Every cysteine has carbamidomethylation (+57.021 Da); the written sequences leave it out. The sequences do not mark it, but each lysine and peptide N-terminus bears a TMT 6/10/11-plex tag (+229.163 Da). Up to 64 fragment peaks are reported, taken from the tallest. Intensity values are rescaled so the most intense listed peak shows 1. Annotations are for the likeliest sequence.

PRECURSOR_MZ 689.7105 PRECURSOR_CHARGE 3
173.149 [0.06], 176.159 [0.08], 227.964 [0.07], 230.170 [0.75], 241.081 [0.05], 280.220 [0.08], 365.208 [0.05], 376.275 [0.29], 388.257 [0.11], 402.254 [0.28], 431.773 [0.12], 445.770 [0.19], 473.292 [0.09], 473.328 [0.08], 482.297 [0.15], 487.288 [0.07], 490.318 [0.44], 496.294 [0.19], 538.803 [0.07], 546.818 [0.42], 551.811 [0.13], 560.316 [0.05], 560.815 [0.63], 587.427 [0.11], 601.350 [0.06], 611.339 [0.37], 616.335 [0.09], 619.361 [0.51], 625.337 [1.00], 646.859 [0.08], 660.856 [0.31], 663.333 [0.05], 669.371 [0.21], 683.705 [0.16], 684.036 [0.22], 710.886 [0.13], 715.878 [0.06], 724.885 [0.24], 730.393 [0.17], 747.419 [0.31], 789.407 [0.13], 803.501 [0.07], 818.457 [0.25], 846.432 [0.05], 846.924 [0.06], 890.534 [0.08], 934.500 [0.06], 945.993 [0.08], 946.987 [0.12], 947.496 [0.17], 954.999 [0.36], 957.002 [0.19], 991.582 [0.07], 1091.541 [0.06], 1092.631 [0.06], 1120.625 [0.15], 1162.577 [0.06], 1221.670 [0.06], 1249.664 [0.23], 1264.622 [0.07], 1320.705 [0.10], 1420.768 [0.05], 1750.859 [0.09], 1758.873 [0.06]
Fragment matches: 230.170 [intact tag], 365.208 [y4-H2O++], 376.275 [y1], 402.254 [b3++], 445.770 [b4++], 473.292 [y2-NH3], 487.288 [b5-H2O++], 490.318 [y2], 496.294 [b5++], 551.811 [b6-H2O++], 560.815 [b6++], 587.427 [b1], 601.350 [y3-H2O], 616.335 [b7-H2O++], 619.361 [y3], 625.337 [b7++], 660.856 [b8++], 683.705 [prec-H2O+++], 684.036 [prec-NH3+++], 715.878 [b9-H2O++], 724.885 [b9++], 730.393 [y4-NH3], 747.419 [y4], 789.407 [b10++], 803.501 [b3], 818.457 [y5], 846.432 [b11++], 890.534 [b4], 947.496 [y6], 991.582 [b5], 1092.631 [a6], 1120.625 [b6], 1221.670 [a7], 1249.664 [b7], 1264.622 [y9], 1320.705 [b8]
Sequences that fit:
1. KSESTEEAQENK 99%
PTMs: only the fixed ones
Molecular formula: C78[13C]12H150N19[15N]3O32
Calculated monoisotopic mass: 2066.1100 Da
Precursor error: -0.2 ppm
Protein match: Selenoprotein BthD (BthD, Q9VYB0)
Protein's organism: Drosophila melanogaster
Observed mass: 2066.110 Da
Order not shown by the fragments: S2-E3

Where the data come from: Taxonomy: Drosophila melanogaster. Sample details: material: embryos; time: 18-24 h after egg laying; extract: anti-HA immunoprecipitation; mixed conditions: BRWD3-HA IP and Oregon-R control IP, 3 replicates each. For digestion, trypsin was used. Fragmentation by HCD; spectra measured on Orbitrap Fusion.